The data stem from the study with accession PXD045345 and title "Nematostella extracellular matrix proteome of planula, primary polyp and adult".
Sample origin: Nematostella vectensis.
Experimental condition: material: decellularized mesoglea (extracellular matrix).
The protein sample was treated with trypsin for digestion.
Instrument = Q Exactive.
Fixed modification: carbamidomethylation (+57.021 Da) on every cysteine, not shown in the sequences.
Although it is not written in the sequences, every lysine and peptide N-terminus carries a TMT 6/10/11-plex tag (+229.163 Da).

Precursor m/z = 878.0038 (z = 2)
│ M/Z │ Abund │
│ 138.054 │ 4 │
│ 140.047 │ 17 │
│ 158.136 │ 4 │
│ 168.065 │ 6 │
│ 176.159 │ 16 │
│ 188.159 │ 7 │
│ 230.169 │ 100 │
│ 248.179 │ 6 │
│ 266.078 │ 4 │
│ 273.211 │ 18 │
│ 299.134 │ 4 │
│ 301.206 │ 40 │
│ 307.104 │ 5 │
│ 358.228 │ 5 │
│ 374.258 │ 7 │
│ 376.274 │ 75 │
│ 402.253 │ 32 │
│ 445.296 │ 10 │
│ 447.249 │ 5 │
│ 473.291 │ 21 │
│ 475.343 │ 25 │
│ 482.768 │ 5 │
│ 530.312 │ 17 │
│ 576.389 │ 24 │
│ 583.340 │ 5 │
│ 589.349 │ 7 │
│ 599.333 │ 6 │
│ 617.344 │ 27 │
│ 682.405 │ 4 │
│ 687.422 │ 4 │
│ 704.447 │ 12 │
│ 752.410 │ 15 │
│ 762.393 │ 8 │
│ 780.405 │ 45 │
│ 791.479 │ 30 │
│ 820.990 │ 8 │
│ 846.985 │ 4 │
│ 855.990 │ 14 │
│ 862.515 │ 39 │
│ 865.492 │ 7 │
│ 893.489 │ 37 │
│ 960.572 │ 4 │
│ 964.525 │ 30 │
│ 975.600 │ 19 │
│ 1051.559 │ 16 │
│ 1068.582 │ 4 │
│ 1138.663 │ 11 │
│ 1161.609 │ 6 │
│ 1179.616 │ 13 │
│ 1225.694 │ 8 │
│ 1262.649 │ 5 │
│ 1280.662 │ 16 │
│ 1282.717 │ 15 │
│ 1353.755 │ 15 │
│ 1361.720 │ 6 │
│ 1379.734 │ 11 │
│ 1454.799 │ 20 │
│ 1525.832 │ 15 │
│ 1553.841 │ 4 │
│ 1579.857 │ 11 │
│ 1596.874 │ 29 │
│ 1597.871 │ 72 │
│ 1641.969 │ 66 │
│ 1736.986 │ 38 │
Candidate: ATAGSYIASQTVK (99%)
PTMs: only the fixed ones
Precursor mass error: -2.8 ppm
Intensity explained: 69%
From protein: Proteasome subunit beta (NEMVEDRAFT_v1g173323, A7SQV3)
Residues: 94-106
Species: Nematostella vectensis
Precursor neutral mass: 1753.993 Da
Stretches of unproven order: none
Matched peaks: y1 at 376.274, y2 at 475.343, y3 at 576.389, y4 at 704.447, y5 at 791.479, y6 at 862.515, y7 at 975.600, y8 at 1138.663, y9 at 1225.694, y10 at 1282.717, y11 at 1353.755, y12 at 1454.799, b1 at 301.206, b2 at 402.253, b3 at 473.291, b4 at 530.312, b5 at 617.344, b6 at 780.405, b7 at 893.489, b8 at 964.525, b9 at 1051.559, b10 at 1179.616, b11 at 1280.662, b12 at 1379.734, y4-NH3 at 687.422, b5-H2O at 599.333, b6-H2O at 762.393, b10-H2O at 1161.609, b11-H2O at 1262.649, b12-H2O at 1361.720, a1 at 273.211, a2 at 374.258, a3 at 445.296, a5 at 589.349, a6 at 752.410, a7 at 865.492, intact tag at 230.169